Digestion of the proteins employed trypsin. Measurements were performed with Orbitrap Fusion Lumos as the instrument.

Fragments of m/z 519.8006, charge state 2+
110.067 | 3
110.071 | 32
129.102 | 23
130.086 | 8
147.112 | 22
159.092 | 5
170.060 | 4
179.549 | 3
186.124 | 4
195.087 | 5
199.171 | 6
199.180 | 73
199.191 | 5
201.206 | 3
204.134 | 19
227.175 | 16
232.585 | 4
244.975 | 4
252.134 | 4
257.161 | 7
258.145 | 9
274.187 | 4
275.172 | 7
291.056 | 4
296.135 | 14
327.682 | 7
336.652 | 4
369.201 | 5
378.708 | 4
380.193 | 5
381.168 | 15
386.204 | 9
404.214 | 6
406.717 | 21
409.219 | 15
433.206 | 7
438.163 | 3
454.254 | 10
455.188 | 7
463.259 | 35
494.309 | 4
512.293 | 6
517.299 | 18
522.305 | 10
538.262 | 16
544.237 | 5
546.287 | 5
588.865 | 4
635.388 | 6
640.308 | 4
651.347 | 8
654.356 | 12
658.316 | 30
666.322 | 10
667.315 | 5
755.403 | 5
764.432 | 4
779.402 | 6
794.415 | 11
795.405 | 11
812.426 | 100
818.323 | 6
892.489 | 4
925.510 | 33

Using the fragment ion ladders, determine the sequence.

The precursor is at m/z 519.8006, its charge is 2+, and its neutral mass is 1037.587 Da.

y ions read from the C-terminal end; the starting point is water plus a proton (19.018):
y1 147.112: +128.094 = K
y2 275.172: +128.060 = Q
y3 404.214: +129.042 = E
y4 517.299: +113.085 = L/I
y5 654.356: +137.057 = H
y6 755.403: +101.047 = T
y7 812.426: +57.023 = G
y8 925.510: +113.084 = L/I
Last y ion to whole peptide (MH+): 113.08 = L/I

With a proton (1.007) as the starting point, the b ladder from the N-terminus reads:
b2 227.175: +226.168 = tentatively L/I + L/I
b(n) 522.305: +295.130 = an open gap
b(n) 635.388: +113.083 = L/I
b(n) 764.432: +129.044 = E
b(n) 892.489: +128.057 = Q
MH+ less water exceeds the last b ion by 128.09, corresponding to K

Peptide: ILGTHIEQK | calculated mass: 1037.587 Da. These steps cannot tell L from I.

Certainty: 0.99
Fragment matches:
- Imm-H, 110.071
- y1-H2O, 129.102
- y1-NH3, 130.086
- y1, 147.112
- a2, 199.180
- b2, 227.175
- y2-H2O, 257.161
- y2-NH3, 258.145
- y2, 275.172
- int GTH, 296.135
- y5++, 327.682
- y6-H2O++, 369.201
- int HIE, 380.193
- y3-H2O, 386.204
- y3, 404.214
- y7++, 406.717
- int LGTH, 409.219
- y8-H2O++, 454.254
- y8++, 463.259
- a5, 494.309
- y4, 517.299
- b5, 522.305
- b6, 635.388
- y5, 654.356
- y6, 755.403
- b7, 764.432
- y7-H2O, 794.415
- y7-NH3, 795.405
- y7, 812.426
- b8, 892.489
- y8, 925.510